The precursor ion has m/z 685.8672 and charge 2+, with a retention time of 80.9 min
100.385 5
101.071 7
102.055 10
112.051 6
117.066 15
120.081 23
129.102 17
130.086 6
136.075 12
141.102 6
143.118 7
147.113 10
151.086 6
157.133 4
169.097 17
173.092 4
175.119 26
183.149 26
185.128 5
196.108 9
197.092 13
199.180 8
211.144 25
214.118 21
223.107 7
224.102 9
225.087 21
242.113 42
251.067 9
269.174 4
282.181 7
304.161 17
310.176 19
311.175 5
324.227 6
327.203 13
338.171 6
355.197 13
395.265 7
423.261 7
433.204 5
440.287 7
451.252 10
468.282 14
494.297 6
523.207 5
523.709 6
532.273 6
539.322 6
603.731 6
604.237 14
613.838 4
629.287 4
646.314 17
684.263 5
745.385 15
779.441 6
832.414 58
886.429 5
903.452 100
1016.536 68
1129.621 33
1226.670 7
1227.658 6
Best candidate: (+57.02)-SPLLASVNVEER (80%); else anything else (20%)
Measured neutral mass: 1369.720 Da
Ions assigned: 102.055 immonium E | 117.066 a1 | 157.133 internal-LA-CO | 175.119 y1 | 183.149 internal-PL-CO | 185.128 internal-LA | 211.144 internal-PL | 214.118 a2 | 224.102 b2-H2O | 242.113 b2 | 304.161 y2 | 324.227 internal-PLL | 327.203 a3 | 355.197 b3 | 395.265 internal-PLLA | 433.204 y3 | 440.287 a4 | 468.282 b4 | 532.273 y4 | 539.322 b5 | 613.838 y11(2+) | 629.287 y5-NH3 | 646.314 y5 | 745.385 y6 | 832.414 y7 | 886.429 y8-NH3 | 903.452 y8 | 1016.536 y9 | 1129.621 y10 | 1226.670 y11

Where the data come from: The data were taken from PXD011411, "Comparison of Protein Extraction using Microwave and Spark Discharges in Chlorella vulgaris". The sample analysed here came from Chlorella vulgaris. Pellets bead-homogenised in TRIS/NaCl/TCEP buffer with CHAPS rinse; acetone precipitation, TCEP reduction, iodoacetamide alkylation, trypsin digestion, C18 stage-tip desalting; nano-LC reversed-phase C18 245 min gradient on Q Exactive, DDA Top10 HCD, label-free. The sample: material: whole cells; treatment: spark discharge; extract: pellet; time: directly processed. Digest: trypsin. Instrument: Q Exactive (fragmentation by HCD).